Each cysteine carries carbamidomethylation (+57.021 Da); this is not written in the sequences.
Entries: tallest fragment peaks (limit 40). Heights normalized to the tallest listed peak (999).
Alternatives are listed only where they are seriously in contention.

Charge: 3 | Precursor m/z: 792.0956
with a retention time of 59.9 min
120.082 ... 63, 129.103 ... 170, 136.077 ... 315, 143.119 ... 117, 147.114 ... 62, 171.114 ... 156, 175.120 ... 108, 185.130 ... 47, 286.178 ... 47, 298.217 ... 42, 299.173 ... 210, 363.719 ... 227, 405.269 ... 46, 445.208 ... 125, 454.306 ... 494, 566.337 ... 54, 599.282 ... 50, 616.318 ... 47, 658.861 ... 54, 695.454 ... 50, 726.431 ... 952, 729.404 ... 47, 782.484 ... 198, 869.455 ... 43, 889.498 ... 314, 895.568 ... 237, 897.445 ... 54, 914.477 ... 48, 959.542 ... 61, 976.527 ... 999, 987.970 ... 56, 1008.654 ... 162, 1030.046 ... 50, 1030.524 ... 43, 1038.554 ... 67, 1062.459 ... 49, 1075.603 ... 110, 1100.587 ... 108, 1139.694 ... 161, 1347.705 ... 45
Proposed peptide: VAQPGINYALGTNVSYPNNLLR - 0.90
Mods: none
Formula: C106H168N30O32
Calculated mass: 2373.2441 Da
Mass error: +8.8 ppm
Cleavages seen: 10 of 21
From protein: Beta-1,4-glucuronyltransferase 1 (B4GAT1, O43505)
Taxon: Homo sapiens
Residues the ladder does not order: V1-A2, P4-I6, N7-A9, G11-N13, P17-L21
What each peak is: 175.120 -> y1; 726.431 -> y6; 363.719 -> y6 2+; 889.498 -> y7; 976.527 -> y8; 1075.603 -> y9; 1347.705 -> y12; 1038.554 -> y19 2+; 171.114 -> b2; 299.173 -> b3; 566.337 -> b6; 914.477 -> b9; 1030.046 -> y19-NH3 2+; 897.445 -> b9-NH3; 143.119 -> a2; 185.130 -> int(AL); 136.077 -> imm Y

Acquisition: Sampled organism(s): Homo sapiens. The proteins had been digested by trypsin. Precursors were fragmented using HCD.